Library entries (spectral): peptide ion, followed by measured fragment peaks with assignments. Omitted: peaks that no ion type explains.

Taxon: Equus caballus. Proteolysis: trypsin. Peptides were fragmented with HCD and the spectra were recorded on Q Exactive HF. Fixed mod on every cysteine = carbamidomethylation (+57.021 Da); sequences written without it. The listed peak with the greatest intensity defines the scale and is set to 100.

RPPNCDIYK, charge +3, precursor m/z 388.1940
{129.102, 31.4} (y1-H2O)
{130.086, 28.4} (y1-NH3)
{133.043, 16.5} (imm(C(cam)))
{136.076, 37.9} (imm(Y))
{147.113, 59.2} (y1)
{176.110, 5.1} (b3^2)
{195.113, 10.8} (int PP)
{212.103, 11.1} (int PN)
{233.132, 8.0} (b4^2)
{237.134, 8.9} (b2-NH3)
{254.161, 100.0} (b2)
{276.064, 7.6} (int CD)
{292.166, 6.0} (y2-H2O)
{310.176, 47.3} (y2)
{423.260, 15.4} (y3)
{437.263, 6.9} (a4)
{448.233, 5.6} (b4-NH3)
{465.256, 26.6} (b4)
{538.286, 11.4} (y4)
{698.313, 4.3} (y5)
{723.292, 5.4} (b6-NH3)
Estimated probability: 0.99

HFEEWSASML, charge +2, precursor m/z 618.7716
{132.102, 35.7} (y1)
{159.092, 30.2} (imm(W))
{191.085, 41.7} (int SM-CO)
{219.080, 24.2} (int SM)
{245.129, 11.1} (y2-H2O)
{257.141, 12.6} (a2)
{263.142, 40.1} (y2)
{285.135, 36.3} (b2)
{396.167, 24.5} (b3-H2O)
{414.177, 22.8} (b3)
{487.702, 16.4} (b8^2)
{543.215, 41.3} (b4)
{701.300, 28.5} (a5)
{729.299, 57.6} (b5)
{798.315, 53.8} (b6-H2O)
{816.331, 29.3} (b6)
{869.357, 24.1} (b7-H2O)
{887.364, 25.8} (b7)
{956.389, 100.0} (b8-H2O)
{974.392, 60.3} (b8)
Estimated probability: 0.99

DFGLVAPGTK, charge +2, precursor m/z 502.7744
{120.081, 65.5} (imm(F))
{130.086, 7.0} (y1-NH3)
{147.113, 5.9} (y1)
{235.108, 100.0} (a2)
{263.103, 28.8} (b2)
{320.124, 40.7} (b3)
{384.223, 8.6} (y4-H2O)
{402.235, 78.8} (y4)
{473.273, 26.8} (y5)
{572.343, 28.3} (y6)
{685.428, 6.0} (y7)
{742.448, 41.1} (y8)
Estimated probability: 0.99

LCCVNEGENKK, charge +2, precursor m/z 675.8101
{147.112, 12.4} (y1)
{243.146, 8.8} (int NK)
{246.126, 28.0} (a2)
{274.122, 56.9} (b2)
{275.205, 5.3} (y2)
{321.067, 13.5} (int CC)
{389.249, 12.6} (y3)
{420.135, 7.6} (int CCV)
{434.151, 24.0} (b3)
{539.250, 15.7} (y9^2)
{575.314, 31.6} (y5)
{610.752, 12.0} (y10-NH3^2)
{611.253, 14.0} (y10-NH3^2 13C)
{619.269, 52.8} (y10^2)
{704.360, 20.3} (y6)
{801.368, 14.6} (y7-NH3)
{818.401, 60.7} (y7)
{917.472, 40.4} (y8)
{1059.494, 5.0} (y9-H2O)
{1060.468, 18.6} (y9-NH3)
{1077.498, 100.0} (y9)
{1237.521, 5.7} (y10)
Estimated probability: 0.99

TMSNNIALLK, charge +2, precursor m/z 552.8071
{129.102, 22.8} (y1-H2O)
{130.086, 23.2} (y1-NH3)
{147.113, 42.3} (y1)
{205.101, 100.0} (a2)
{233.095, 25.1} (b2)
{260.197, 13.3} (y2)
{316.124, 5.2} (int SNN)
{373.280, 12.8} (y3)
{429.209, 5.5} (int SNNI)
{444.319, 19.1} (y4)
{557.405, 6.8} (y5)
{644.273, 5.8} (b6-NH3)
{671.441, 9.1} (y6)
{785.488, 12.9} (y7)
{855.498, 5.0} (y8-NH3)
{872.520, 97.1} (y8)
{1003.553, 5.8} (y9)
Estimated probability: 0.99

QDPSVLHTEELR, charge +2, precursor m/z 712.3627
{175.119, 15.3} (y1)
{216.098, 6.3} (a2)
{226.083, 21.8} (b2-H2O)
{227.065, 6.9} (b2-NH3)
{244.093, 14.3} (b2)
{266.150, 11.1} (int PSV-H2O)
{284.160, 15.5} (int PSV)
{288.203, 23.8} (y2)
{392.701, 14.4} (y6^2)
{417.244, 9.1} (y3)
{449.244, 8.3} (y7^2)
{498.780, 9.2} (y8^2)
{509.229, 9.4} (b5-H2O)
{542.290, 8.4} (y9^2)
{546.288, 8.5} (y4)
{581.814, 13.5} (y10-H2O^2)
{590.820, 100.0} (y10^2)
{647.335, 32.8} (y5)
{703.355, 29.0} (parent-H2O^2)
{703.852, 59.4} (parent-NH3^2)
{784.393, 67.4} (y6)
{897.480, 53.7} (y7)
{996.545, 8.8} (y8)
{1180.627, 46.8} (y10)
Estimated probability: 0.99